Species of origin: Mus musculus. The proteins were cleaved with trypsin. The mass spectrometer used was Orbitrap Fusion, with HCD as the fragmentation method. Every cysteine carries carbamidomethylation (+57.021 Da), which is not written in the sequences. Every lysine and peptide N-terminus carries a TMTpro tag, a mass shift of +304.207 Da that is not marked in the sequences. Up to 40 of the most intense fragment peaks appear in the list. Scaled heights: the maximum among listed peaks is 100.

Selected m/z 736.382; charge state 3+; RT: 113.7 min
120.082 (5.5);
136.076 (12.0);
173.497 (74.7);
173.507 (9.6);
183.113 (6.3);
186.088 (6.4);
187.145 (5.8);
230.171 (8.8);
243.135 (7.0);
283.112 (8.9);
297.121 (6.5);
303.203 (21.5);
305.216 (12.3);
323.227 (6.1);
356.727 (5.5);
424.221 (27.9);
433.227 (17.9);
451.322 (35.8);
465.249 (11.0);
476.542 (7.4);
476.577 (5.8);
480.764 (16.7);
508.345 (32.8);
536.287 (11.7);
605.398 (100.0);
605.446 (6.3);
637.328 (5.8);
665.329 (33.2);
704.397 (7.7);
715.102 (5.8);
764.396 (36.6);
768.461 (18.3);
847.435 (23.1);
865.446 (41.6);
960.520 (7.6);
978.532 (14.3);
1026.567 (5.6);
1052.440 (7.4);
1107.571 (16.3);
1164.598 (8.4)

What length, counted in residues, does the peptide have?
14 amino acid residues.

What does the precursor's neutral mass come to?
M = (m/z − 1.00728) × 3 = 2206.124 Da.

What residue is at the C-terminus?
Lysine [K].

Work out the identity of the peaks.
136.08 = immonium Y | 186.09 = internal-GQ | 243.14 = internal-LE | 303.20 = y(3)²⁺ | 305.22 = tag ion | 451.32 = y(1) | 465.25 = b(1) | 508.35 = y(2) | 536.29 = b(2) | 605.40 = y(3) | 637.33 = a(3) | 665.33 = b(3) | 764.40 = b(4) | 768.46 = y(4) | 847.44 = b(5)-H2O | 865.45 = b(5) | 960.52 = b(6)-H2O | 978.53 = b(6) | 1107.57 = b(7) | 1164.60 = b(8)

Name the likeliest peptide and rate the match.
CAEVTLEGQM(+15.99)YPGK
Assignment confidence: 99%

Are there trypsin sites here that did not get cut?
No missed sites.

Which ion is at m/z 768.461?
The ion y(4) gives the peak at m/z 768.461; it corresponds to the last 4 residues (YPGK), charge 1+.